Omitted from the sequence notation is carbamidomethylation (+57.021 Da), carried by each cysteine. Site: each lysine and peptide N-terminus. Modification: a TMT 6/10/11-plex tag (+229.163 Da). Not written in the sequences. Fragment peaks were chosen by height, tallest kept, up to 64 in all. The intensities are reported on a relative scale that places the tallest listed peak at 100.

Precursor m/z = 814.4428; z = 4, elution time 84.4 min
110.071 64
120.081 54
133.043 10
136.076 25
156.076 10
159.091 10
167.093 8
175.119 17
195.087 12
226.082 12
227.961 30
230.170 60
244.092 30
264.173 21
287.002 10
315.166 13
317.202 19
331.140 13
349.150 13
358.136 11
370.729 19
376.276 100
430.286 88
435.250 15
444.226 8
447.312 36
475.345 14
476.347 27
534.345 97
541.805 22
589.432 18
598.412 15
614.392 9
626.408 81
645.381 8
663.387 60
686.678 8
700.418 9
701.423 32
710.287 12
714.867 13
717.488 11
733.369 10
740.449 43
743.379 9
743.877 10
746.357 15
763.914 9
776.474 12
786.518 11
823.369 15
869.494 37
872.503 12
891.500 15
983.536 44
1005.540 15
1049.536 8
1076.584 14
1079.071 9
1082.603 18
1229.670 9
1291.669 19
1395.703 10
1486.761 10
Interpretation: SLPVNENVFNSLILGHSQANDLESAK
Confidence in the match: almost certain
Molecular formula: C137[13C]8H234N36[15N]2O46
Precursor mass error: +2.2 ppm
Bond coverage: 19 of 25
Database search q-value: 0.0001
Protein match: Leucine-rich PPR motif-containing protein, mitochondrial (bsf, Q9VJ86)
Residues: 205-230
Labelled peaks: 110.07 is immonium H; 120.08 is immonium F; 167.09 is int GH-CO; 195.09 is int GH; 226.08 is int NE-H2O; 230.17 is cleaved tag; 244.09 is int NE; 315.17 is int NSL; 317.20 is b1; 331.14 is int FNS-H2O; 349.15 is int FNS; 358.14 is int NEN; 376.28 is y1; 430.29 is b2; 447.31 is y2; 534.35 is y3; 598.41 is a4; 626.41 is b4; 645.38 is y4-H2O; 663.39 is y4; 714.87 is y11(2+); 740.45 is b5; 743.38 is y12(2+); 743.88 is y12(2+) isotope; 776.47 is y5; 869.49 is b6; 891.50 is y6; 983.54 is b7; 1005.54 is y7; 1076.58 is y8; 1082.60 is b8; 1229.67 is b9; 1291.67 is y10

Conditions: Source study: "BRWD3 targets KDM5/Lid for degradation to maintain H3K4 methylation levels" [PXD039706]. Derived from Drosophila melanogaster. Sample details: material: embryos; time: 18-24 h after egg laying; extract: anti-HA immunoprecipitation; mixed conditions: BRWD3-HA IP and Oregon-R control IP, 3 replicates each. Peptides were produced with trypsin as the protease. Fragment spectra were generated by HCD and measured on Orbitrap Fusion.